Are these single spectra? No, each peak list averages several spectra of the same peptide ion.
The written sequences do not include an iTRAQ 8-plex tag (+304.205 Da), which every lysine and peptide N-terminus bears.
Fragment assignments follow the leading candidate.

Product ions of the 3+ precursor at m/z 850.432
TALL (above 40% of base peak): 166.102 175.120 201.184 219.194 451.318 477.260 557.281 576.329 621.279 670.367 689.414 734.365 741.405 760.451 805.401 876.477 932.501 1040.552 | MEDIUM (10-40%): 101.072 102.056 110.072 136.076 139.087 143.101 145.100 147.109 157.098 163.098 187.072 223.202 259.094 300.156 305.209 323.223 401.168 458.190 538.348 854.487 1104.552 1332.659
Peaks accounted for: y1 175.120, y5 621.279, y6 734.365, y7 805.401, y10 1104.552, b2 477.260, b3 576.329, b4 689.414, b5 760.451, b7 932.501, b11 1332.659, y5-CH4SO 557.281, y6-CH4SO 670.367, y7-CH4SO 741.405, y8-CH4SO 854.487, y10-CH4SO 1040.552, int AD 187.072, int LAD 300.156, int PSTD 401.168, Q immonium 101.072, E immonium 102.056, whole tag 305.209
Top hit: GDVLADGPSTDLGELALGQNM(+15.99)R
Confidence in the match: near certain
Alternative assignments: nothing close
PTMs: oxidation on M21 | Theoretical neutral mass: 2548.2746 Da | Bond coverage: 11 of 21 | Taxon: Escherichia coli

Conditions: Species of origin: Escherichia coli. Fragmentation was carried out by HCD.